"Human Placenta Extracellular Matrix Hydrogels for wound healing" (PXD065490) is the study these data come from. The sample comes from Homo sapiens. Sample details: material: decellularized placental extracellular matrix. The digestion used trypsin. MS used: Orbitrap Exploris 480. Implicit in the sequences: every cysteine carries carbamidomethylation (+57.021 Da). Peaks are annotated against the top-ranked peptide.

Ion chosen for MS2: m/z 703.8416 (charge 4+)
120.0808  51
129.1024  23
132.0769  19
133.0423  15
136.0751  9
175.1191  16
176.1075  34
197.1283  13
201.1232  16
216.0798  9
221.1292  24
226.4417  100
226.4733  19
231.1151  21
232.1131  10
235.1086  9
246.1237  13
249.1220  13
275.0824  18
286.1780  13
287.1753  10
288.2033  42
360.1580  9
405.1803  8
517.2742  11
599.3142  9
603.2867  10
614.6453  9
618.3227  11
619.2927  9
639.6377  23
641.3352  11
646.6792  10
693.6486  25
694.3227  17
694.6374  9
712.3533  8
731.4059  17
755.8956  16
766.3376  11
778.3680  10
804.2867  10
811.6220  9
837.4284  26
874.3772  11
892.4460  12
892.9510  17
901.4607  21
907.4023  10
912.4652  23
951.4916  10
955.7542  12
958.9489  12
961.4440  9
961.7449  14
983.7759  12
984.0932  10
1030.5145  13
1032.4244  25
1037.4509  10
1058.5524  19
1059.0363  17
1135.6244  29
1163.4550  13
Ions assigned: 120.0808 -> imm F; 133.0423 -> imm C(cam); 136.0751 -> imm Y; 175.1191 -> y(1); 221.1292 -> a(2); 231.1151 -> b(2)-H2O; 249.1220 -> b(2); 288.2033 -> y(2); 360.1580 -> b(3)-H2O; 618.3227 -> y(6); 731.4059 -> y(7); 755.8956 -> y(14)²⁺; 837.4284 -> y(15)²⁺; 892.4460 -> y(16)-H2O²⁺; 892.9510 -> y(16)-NH3²⁺; 901.4607 -> y(16)²⁺; 907.4023 -> b(17)-H2O²⁺; 1135.6244 -> y(11)
Interpretation: FTETSMGSAVQYSCKPGHILAGSDLR (90%)
Mass error: +1.9 ppm
Share of listed intensity explained: 34%
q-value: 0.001
Protein's organism: Homo sapiens